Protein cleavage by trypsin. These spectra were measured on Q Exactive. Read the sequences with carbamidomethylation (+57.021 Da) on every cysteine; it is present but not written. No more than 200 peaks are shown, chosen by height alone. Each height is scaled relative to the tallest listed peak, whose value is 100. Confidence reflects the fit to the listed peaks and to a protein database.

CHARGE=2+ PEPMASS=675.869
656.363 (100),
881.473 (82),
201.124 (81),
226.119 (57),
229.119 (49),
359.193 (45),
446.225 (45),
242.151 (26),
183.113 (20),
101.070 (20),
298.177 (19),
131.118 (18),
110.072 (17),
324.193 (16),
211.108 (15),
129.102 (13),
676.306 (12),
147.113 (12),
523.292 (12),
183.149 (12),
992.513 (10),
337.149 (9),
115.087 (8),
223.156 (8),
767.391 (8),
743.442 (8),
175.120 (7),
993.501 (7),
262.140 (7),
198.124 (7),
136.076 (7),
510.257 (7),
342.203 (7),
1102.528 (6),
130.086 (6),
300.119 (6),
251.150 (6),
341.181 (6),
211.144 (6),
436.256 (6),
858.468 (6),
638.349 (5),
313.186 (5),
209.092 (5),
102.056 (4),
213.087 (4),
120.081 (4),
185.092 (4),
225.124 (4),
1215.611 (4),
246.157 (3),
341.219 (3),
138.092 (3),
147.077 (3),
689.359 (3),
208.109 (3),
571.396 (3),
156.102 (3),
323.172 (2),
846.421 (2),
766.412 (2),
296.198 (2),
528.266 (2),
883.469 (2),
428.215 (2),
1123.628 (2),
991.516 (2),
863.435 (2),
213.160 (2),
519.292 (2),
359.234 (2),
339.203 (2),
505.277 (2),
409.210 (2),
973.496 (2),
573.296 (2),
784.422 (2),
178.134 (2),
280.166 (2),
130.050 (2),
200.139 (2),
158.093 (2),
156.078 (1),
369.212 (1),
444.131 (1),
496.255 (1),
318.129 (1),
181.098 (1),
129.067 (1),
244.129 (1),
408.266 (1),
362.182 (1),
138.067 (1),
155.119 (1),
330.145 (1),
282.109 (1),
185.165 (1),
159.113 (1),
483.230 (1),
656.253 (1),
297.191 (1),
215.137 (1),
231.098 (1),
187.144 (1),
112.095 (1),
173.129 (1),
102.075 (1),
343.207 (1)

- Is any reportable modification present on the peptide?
  Nope.

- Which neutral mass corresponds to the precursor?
  It comes to 1349.723 Da, via (m/z − 1.00728) × 2.

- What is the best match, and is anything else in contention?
  1. EVLQPQPISPDK (confident, 99%)

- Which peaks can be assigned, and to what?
  immonium Q at 101.070, a_1 at 102.056, y_1-18 at 129.102, y_1-17 at 130.086, y_1 at 147.113, internal-PI-28 at 183.149, internal-SP at 185.092, internal-VL-28 at 185.165, internal-QP-28 at 198.124, a_2 at 201.124, b_2-18 at 211.108, internal-PI at 211.144, internal-PD at 213.087, internal-VL at 213.160, internal-QP at 226.119, b_2 at 229.119, internal-LQ at 242.151, y_2-18 at 244.129, y_2 at 262.140, internal-PIS-18 at 280.166, internal-SPD-18 at 282.109, internal-PIS at 298.177, internal-SPD at 300.119, internal-PQP at 323.172, b_3-18 at 324.193, internal-LQP at 339.203, y_3-18 at 341.181, internal-VLQ at 341.219, b_3 at 342.203, b_3+i at 343.207, y_3 at 359.193, y_4-18 at 428.215, internal-PQPI at 436.256, y_4 at 446.225, internal-PISPD at 510.257, internal-PQPIS at 523.292, y_6-18 at 638.349, y_6 at 656.363, y_7-18 at 766.412, y_7-17 at 767.391, y_7 at 784.422, y_8 at 881.473, y_9-18 at 991.516, y_9-17 at 992.513